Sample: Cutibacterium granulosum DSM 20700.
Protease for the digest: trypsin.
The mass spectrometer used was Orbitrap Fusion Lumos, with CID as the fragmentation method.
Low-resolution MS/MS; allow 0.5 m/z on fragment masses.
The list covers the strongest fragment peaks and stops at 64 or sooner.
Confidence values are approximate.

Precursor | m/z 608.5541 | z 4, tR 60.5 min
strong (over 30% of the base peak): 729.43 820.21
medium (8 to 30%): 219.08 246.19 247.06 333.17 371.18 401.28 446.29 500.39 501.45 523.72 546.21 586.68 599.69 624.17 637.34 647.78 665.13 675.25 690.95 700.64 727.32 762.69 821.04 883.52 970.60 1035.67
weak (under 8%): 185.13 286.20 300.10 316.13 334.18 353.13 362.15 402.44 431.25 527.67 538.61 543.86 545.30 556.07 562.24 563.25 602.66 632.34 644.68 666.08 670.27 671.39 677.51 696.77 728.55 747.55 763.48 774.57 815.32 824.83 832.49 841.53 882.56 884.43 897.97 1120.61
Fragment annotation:
401.28 y3
500.39 y4
637.34 y5
841.53 y7
665.13 y11 2+
586.68 y14 3+
647.78 y16 3+
690.95 y17 3+
729.43 y18 3+
247.06 b2
362.15 b3
246.19 b4 2+
562.24 b5
675.25 b6
632.34 b10 2+
897.97 b15 2+
219.08 a2
1035.67 y17 2+ or y9-H2O
402.44 y3 M+1
501.45 y4 M+1
Peptide: DMDEAIKYHC(cam)DVLGFHVLLR (prob. 99%)
Mods: carbamidomethylation on C10
Theoretical neutral mass: 2430.1824 Da
Mass error: +2.0 ppm
Cleavages seen: 11 of 19
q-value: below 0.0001